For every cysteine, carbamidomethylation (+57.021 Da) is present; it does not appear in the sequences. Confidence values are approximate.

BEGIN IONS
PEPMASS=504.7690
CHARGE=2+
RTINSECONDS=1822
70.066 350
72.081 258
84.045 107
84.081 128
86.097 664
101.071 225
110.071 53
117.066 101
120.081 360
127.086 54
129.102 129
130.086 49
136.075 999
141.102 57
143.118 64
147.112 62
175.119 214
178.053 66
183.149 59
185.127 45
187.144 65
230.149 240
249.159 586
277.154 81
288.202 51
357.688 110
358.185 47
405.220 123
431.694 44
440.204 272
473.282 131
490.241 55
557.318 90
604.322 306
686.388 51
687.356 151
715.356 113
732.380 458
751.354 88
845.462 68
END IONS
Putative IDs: {"YLQMNALR": "99%"}
Modified residues: none | Calculated monoisotopic mass: 1007.5222 Da | Backbone bonds with an ion: 6 of 7 | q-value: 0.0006 | Precursor neutral mass: 1007.523 Da | Specificity: one end was not made by the enzyme | Order not fixed by the main ion series: N5-A6
Marked peaks:
84.05	imm Q-NH3
86.10	imm L/I
101.07	imm Q
136.08	imm Y
175.12	y1
185.13	int(AL)
249.16	a2
277.15	b2
288.20	y2
358.19	y6-NH3^2
473.28	y4
604.32	y5
715.36	y6-NH3
732.38	y6
845.46	y7

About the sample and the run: The peptides result from digestion with trypsin. Which instrument and fragmentation? Q Exactive and HCD.